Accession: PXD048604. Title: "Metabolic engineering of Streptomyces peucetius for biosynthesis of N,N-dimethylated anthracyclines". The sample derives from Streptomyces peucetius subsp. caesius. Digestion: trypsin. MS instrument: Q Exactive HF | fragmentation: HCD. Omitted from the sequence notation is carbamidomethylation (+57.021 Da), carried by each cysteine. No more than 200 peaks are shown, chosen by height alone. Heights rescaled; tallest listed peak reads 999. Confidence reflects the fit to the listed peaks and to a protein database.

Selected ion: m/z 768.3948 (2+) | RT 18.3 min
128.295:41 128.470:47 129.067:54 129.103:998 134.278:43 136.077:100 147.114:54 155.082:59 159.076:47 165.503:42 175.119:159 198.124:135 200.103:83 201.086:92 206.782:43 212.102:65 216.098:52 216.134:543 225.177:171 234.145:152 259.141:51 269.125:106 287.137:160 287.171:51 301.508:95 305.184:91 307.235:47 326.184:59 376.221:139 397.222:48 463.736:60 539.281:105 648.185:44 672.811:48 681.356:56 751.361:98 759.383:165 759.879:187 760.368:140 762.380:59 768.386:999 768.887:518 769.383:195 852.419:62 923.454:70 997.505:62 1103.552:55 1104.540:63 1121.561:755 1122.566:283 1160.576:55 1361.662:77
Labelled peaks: y1 at 147.114, y2 at 234.145, y3 at 305.184, y4 at 376.221, y5 at 539.281, y7 at 681.356, y9 at 852.419, y10 at 923.454, y12 at 1121.561, b2 at 129.067, b3 at 200.103, b4 at 287.137, b11^2+ at 463.736, b12 at 997.505, b13 at 1160.576, y1-H2O at 129.103, y2-H2O at 216.134, y3-H2O at 287.171, y12-H2O at 1103.552, y12-NH3 at 1104.540, b4-H2O at 269.125, b5-H2O at 397.222, a4 at 259.141, prec-H2O^2+ at 759.383, prec-NH3^2+ at 759.879, int. AS at 159.076, int. GAS at 216.098, immonium Y at 136.077, y12 13C at 1122.566
Best hit: AGASKPTAGNAAYAASK (confidence 99%)
Molecular formula: C65H106N20O23; Calculated mass: 1534.7740 Da; Error: +0.7 ppm; Share of listed intensity explained: 59%; Measured neutral mass: 1534.775 Da; Termini: one end was not made by the enzyme